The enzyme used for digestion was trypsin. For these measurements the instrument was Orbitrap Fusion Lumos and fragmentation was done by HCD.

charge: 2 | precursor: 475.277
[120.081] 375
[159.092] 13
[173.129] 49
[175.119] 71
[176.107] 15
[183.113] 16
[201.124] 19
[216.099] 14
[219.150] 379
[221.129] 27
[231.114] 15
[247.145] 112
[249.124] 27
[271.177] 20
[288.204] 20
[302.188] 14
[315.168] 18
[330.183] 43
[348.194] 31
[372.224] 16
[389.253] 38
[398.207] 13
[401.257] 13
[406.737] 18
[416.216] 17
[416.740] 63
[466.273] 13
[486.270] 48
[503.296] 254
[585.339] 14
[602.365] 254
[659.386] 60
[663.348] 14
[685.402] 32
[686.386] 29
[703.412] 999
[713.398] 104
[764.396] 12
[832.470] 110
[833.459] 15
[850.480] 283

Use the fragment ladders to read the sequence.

At charge 2+, a precursor m/z of 475.277 gives a neutral mass of 948.539 Da.

From the C-terminus, the y series, with water plus one proton (19.018) as its origin:
y1 175.119: +156.101 = R
y2 288.204: +113.085 = L/I
y3 389.253: +101.049 = T
y4 503.296: +114.043 = N
y5 602.365: +99.069 = V
y6 703.412: +101.047 = T
y7 850.480: +147.068 = F
Last y -> MH+ (whole peptide): 99.07 = V

The b series goes from the N-terminus, and its starting value is a proton (1.007):
b2 247.145: +246.138 = possibly F + V (order not shown)
b3 348.194: +101.049 = T

Peptide match VFTVNTLR; calc. mass 948.539 Da. Telling L from I takes more than these masses.

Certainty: confident, 99%
Ions assigned:
y1: 175.12
y2: 288.20
y3: 389.25
y4: 503.30
y5: 602.37
y6: 703.41
y7: 850.48
b2: 247.15
b3: 348.19
y2-17: 271.18
y3-17: 372.22
y4-17: 486.27
y5-17: 585.34
y6-18: 685.40
y6-17: 686.39
y7-18: 832.47
y7-17: 833.46
y7-18^2+: 416.74
b3-18: 330.18
a2: 219.15
p-18^2+: 466.27
internal TV-28: 173.13
internal TV-18: 183.11
internal TV: 201.12
internal NT: 216.10
internal FT-28: 221.13
internal FT-18: 231.11
internal FT: 249.12
internal TVN: 315.17
internal TVNT: 416.22
imm F: 120.08